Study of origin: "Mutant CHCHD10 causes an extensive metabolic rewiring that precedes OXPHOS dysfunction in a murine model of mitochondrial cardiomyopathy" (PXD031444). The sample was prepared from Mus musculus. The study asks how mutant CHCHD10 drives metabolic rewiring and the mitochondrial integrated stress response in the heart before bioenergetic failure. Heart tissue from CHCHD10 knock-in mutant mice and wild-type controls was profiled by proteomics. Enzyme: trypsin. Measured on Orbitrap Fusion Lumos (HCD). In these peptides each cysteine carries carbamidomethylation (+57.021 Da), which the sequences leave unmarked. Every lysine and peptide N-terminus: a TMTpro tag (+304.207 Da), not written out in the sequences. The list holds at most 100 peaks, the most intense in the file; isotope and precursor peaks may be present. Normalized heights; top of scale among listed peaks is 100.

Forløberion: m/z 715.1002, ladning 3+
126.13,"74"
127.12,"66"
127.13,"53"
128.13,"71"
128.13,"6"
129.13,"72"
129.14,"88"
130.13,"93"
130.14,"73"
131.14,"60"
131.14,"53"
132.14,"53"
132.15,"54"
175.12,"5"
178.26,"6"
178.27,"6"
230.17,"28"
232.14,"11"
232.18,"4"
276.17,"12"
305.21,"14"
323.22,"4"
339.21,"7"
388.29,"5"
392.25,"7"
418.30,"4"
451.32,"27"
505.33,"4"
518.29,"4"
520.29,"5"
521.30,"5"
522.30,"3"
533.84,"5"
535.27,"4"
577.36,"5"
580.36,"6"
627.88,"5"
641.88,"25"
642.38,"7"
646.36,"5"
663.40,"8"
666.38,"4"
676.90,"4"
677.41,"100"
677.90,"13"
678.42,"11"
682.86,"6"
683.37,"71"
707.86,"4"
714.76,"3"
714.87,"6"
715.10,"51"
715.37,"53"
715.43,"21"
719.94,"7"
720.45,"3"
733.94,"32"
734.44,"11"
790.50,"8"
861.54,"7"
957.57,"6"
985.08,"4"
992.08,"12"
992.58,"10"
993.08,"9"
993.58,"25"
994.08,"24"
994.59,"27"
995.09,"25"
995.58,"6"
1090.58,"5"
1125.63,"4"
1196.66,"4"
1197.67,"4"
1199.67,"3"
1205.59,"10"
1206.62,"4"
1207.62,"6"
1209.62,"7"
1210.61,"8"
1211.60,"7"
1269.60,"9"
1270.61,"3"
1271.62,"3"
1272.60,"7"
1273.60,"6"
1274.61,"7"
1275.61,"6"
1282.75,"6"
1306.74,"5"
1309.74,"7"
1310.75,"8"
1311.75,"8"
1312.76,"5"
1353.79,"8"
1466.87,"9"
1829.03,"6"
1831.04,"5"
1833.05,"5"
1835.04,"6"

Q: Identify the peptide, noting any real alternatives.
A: SLKESEALPEK (prob. 99%)

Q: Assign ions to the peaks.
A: 126.13 -> reporter ion; 127.12 -> reporter ion; 127.13 -> reporter ion; 128.13 -> reporter ion; 128.13 -> reporter ion; 129.13 -> reporter ion; 129.14 -> reporter ion; 130.13 -> reporter ion; 130.14 -> reporter ion; 131.14 -> reporter ion; 131.14 -> reporter ion; 132.14 -> reporter ion; 132.15 -> reporter ion; 305.21 -> intact tag; 339.21 -> y3++; 392.25 -> b1; 451.32 -> y1; 505.33 -> b2; 533.84 -> b4++; 577.36 -> b5++; 580.36 -> y2; 641.88 -> b6++; 642.38 -> b6++ M+1; 677.41 -> y3; 678.42 -> y3 M+1; 715.10 -> precursor+++; 715.43 -> precursor+++ M+1; 733.94 -> b8++; 734.44 -> b8++ M+1; 790.50 -> y4; 861.54 -> y5; 1282.75 -> b6; 1353.79 -> b7; 1466.87 -> b8